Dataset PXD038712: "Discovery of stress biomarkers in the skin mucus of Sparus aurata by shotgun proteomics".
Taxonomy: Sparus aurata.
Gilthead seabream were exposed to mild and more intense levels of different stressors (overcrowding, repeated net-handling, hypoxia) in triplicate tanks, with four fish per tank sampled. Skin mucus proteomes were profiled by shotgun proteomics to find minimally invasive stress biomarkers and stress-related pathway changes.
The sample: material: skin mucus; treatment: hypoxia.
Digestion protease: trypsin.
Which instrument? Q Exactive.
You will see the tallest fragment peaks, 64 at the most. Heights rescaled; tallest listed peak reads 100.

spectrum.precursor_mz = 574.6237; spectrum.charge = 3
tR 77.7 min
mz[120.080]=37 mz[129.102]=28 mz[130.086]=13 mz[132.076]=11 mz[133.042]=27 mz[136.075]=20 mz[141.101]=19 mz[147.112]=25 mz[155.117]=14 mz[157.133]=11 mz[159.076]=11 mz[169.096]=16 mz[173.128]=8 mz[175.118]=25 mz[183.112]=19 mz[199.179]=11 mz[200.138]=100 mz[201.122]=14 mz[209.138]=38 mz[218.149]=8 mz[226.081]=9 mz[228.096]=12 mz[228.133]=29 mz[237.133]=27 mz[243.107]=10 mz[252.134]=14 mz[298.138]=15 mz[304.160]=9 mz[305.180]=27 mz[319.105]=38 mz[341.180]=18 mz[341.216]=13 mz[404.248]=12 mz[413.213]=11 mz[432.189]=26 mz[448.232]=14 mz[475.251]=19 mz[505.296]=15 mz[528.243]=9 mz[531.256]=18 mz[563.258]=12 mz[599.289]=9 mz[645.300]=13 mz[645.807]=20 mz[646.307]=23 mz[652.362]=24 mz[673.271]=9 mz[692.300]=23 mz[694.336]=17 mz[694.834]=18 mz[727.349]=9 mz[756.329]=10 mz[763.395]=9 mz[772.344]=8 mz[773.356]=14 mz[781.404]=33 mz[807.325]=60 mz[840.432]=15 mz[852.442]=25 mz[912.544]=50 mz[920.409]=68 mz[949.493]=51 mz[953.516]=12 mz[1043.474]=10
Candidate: TGC(+57.02)LVNQPAEFTVSAK
How sure: confident
Formula: C74H120N20O25S
Theoretical neutral mass: 1720.8454 Da
Explained intensity: 45%
Backbone bonds with an ion: 14 of 15
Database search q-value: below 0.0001
Protein match: Filamin B (FLNB, A0A671XTP3)
Position in protein: 671-686
Order not shown by the fragments: T1-G2
What each peak is: 120.080 Imm-F, 129.102 y1-H2O, 130.086 y1-NH3, 133.042 Imm-C(cam), 147.112 y1, 159.076 b2, 200.138 y2-H2O, 201.122 y2-NH3, 218.149 y2, 298.138 int PAE, 305.180 y3, 319.105 b3, 404.248 y4, 432.189 b4, 475.251 y9(2+), 505.296 y5, 531.256 b5, 645.300 b6, 652.362 y6, 756.329 b7-NH3, 763.395 y7-H2O, 773.356 b7, 781.404 y7, 852.442 y8, 949.493 y9